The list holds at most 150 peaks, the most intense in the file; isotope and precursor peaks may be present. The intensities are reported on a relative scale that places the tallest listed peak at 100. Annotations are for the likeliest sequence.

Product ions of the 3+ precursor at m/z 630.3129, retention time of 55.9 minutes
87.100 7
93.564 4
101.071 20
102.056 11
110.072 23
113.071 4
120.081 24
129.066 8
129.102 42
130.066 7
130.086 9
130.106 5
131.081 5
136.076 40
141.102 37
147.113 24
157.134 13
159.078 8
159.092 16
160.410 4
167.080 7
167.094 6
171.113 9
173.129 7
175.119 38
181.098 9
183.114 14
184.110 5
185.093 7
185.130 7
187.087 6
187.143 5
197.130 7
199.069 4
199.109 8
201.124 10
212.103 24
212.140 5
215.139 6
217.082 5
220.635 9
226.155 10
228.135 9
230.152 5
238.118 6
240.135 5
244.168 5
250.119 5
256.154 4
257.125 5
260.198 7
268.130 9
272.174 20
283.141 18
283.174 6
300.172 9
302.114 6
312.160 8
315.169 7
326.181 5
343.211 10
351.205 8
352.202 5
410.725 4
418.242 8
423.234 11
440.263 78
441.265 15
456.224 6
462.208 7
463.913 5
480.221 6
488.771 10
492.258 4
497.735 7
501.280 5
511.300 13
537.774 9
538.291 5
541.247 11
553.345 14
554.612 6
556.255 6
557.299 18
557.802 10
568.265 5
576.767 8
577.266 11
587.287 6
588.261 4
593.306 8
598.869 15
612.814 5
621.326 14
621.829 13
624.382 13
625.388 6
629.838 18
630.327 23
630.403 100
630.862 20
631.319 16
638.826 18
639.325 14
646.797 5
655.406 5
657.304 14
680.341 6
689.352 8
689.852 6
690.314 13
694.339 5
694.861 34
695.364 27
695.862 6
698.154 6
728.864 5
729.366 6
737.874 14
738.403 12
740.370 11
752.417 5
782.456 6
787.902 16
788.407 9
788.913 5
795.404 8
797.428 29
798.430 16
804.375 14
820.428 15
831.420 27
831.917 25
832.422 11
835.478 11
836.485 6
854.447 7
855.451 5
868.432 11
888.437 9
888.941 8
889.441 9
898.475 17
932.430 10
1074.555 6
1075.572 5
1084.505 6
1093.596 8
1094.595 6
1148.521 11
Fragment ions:
175.119	y_1 +R
501.280	y_5
315.169	y_7++ +GA
797.428	y_9 +PA
898.475	y_10 +T
638.826	y_13++ +PSH(+57.02)
689.352	y_14++ +T
737.874	y_15++ +P
888.437	y_17++ +WD
300.172	b_2 +IW
1074.555	y_11-H2O
537.774	y_11-H2O++
680.341	y_14-H2O++
728.864	y_15-H2O++
729.366	y_15-NH3++
272.174	a_2
110.072	imm. H
159.092	imm. W
639.325	y_13++ isotope
689.852	y_14++ isotope
798.430	y_9 isotope
888.941	y_17++ isotope
889.441	y_17++ 2nd isotope
What it could be:
1. IWDPTPSH(+57.02)TPAGAATPGR (prob. 70%)
Neutral mass: 1887.917 Da

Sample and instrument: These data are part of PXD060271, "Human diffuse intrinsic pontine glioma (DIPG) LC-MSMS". The sample was prepared from Homo sapiens. Experimental condition: material: cells; extract: anti-Flag immunoprecipitation. Proteins were cut into peptides with trypsin. Acquisition: HCD on Q Exactive HF.